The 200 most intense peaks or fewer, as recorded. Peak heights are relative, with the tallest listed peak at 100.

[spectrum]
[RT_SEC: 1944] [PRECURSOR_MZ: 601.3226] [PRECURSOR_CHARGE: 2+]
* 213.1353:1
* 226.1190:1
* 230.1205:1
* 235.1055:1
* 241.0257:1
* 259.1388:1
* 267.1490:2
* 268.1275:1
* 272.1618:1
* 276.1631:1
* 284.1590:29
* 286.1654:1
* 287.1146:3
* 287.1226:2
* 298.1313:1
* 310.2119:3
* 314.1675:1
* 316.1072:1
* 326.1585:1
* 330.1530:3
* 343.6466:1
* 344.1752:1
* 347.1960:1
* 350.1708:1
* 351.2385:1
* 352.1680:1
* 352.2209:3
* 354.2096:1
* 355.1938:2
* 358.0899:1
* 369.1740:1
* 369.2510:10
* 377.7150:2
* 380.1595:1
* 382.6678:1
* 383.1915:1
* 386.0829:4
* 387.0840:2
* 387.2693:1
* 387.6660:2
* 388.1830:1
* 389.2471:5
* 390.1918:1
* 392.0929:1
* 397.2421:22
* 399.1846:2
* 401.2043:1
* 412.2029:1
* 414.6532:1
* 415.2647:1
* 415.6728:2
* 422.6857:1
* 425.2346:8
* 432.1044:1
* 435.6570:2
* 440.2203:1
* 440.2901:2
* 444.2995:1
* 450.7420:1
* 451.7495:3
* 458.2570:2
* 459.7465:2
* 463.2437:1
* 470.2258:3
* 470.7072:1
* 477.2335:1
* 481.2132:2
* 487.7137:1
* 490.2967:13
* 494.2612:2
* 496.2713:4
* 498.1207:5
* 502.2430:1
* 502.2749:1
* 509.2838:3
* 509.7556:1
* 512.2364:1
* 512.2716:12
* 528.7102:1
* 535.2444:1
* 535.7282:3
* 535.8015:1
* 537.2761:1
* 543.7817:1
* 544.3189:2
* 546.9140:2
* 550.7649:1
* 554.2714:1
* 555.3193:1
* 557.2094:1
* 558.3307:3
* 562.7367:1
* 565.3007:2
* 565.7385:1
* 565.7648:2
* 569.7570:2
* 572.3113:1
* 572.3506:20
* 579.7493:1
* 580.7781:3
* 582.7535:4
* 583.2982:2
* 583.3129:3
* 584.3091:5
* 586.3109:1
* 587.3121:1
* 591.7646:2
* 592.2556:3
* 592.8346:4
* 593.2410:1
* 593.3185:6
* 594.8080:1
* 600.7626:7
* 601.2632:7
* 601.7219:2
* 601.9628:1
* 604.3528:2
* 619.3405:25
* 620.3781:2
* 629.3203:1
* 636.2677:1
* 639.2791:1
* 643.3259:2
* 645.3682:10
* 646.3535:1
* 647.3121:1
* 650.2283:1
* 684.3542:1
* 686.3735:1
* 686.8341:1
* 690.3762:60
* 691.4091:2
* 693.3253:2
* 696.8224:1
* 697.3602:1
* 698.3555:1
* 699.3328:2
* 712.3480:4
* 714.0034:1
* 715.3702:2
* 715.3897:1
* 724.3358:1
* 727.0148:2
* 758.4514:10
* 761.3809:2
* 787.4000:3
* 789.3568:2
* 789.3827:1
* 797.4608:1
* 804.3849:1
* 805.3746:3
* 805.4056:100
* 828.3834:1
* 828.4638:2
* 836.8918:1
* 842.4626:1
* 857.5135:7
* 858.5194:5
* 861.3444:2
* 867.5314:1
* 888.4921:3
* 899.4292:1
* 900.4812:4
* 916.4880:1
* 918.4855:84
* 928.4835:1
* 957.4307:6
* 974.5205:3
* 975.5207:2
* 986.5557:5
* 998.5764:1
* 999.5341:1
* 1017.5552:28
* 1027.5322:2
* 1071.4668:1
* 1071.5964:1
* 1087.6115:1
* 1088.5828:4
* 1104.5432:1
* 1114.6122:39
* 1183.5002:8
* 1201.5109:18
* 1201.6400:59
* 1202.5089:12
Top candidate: SPVLDAETLTR (almost certain, 99%)
PTMs: none
Error: -3.6 ppm
Intensity explained: 59%
Bonds covered: 10 of 10
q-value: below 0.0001
Source protein: Nuclease, putative (CC_0544, Q9AAQ2)
Organism: Caulobacter vibrioides
Measured neutral mass: 1200.631 Da
Residues the ladder does not order: none
Fragment annotation:
y(7)+ 805.4056
y(8)+ 918.4855
y(6)+ 690.3762
precursor+ 1201.6400
y(10)+ 1114.6122
b(3)+ 284.1590
y(9)+ 1017.5552
y(5)+ 619.3405
b(4)+ 397.2421
y(4)+ 490.2967
b(5)+ 512.2716
a(4)+ 369.2510
y(3)+ 389.2471
y(8)-H2O+ 900.4812
b(7)+ 712.3480
y(9)++ 509.2838
int(PVL) 310.2119
b(6)+ 583.3129
y(7)-H2O+ 787.4000
y(8)++ 459.7465
b(5)-H2O+ 494.2612
b(6)-H2O+ 565.3007
b(10)+ 1027.5322
y(9)-H2O+ 999.5341
y(2)-NH3+ 259.1388
y(8)-H2O++ 450.7420
a(7)+ 684.3542
y(2)+ 276.1631

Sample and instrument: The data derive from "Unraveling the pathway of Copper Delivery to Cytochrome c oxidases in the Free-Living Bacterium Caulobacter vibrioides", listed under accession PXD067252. The sample originates from Caulobacter vibrioides NA1000. The sample: strain: NA1000; material: whole cells. Digestion enzyme: trypsin. Measurements were performed with timsTOF Pro as the instrument.